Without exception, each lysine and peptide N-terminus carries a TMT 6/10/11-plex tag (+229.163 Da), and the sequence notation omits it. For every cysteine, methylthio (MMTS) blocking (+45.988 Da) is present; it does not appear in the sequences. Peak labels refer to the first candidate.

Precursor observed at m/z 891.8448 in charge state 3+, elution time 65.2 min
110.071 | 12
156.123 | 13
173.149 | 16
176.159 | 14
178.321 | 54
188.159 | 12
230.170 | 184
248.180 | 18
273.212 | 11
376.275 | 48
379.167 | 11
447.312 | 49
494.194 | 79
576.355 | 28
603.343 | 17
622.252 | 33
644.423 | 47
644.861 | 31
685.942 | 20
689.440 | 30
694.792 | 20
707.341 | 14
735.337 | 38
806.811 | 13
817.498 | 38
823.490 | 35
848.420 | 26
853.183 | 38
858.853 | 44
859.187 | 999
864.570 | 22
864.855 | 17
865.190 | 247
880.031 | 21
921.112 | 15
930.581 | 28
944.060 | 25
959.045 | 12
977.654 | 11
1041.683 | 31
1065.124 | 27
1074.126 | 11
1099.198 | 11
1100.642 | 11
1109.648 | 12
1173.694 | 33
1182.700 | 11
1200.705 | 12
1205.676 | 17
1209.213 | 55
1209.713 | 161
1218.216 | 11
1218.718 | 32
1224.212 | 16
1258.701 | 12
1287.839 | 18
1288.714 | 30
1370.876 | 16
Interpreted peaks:
- 376.275: y1
- 447.312: y2
- 576.355: y3
- 689.440: y4
- 817.498: y5
- 930.581: y6
- 1287.839: y7
- 644.423: y7++
- 379.167: b1
- 494.194: b2
- 622.252: b3
- 735.337: b4
- 848.420: b5
- 1205.676: b6
- 603.343: b6++
- 1370.876: y8-H3PO4
- 685.942: y8-H3PO4++
- 864.570: y9-H3PO4++
- 921.112: y10-H3PO4++
- 977.654: y11-H3PO4++
- 1041.683: y12-H3PO4++
- 1099.198: y13-H3PO4++
- 1288.714: b7-H3PO4
- 644.861: b7-H3PO4++
- 823.490: b8-H3PO4++
- 880.031: b9-H3PO4++
- 944.060: b10-H3PO4++
- 1065.124: b12-H3PO4++
- 1100.642: b13-H3PO4++
- 707.341: a4
- 859.187: parent-H3PO4+++
- 230.170: whole tag
Candidates: {"CDQLIKT(+79.97)KIQLEAK": 0.99}
Modified residues: phosphorylation on T7
Monoisotopic mass: 2672.5182 Da
Precursor error: -2.1 ppm
Share of listed intensity explained: 69%
Cleavages seen: 13 of 13
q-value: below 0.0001

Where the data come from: Organism: Mus musculus. The study asks how the natural compound Corylin delays aging in mice, using proteome, phosphoproteome and lysine acetylome profiling of quadriceps, kidney and liver from male and female mice. Young, aged, and aged Corylin-treated mice are compared, with samples multiplexed by TMT 10-plex labeling alongside a pooled reference channel. These runs are the phosphoproteome part. Recorded for this sample: strain: C57BL/6J; material: quadriceps muscle; extract: TiO2 phosphopeptide enrichment (acetyl-lysine flow-through); sex: female; mixed groups: young, aged, aged + Corylin, pooled reference. The proteins were cleaved with trypsin. Which instrument? Orbitrap Fusion Lumos.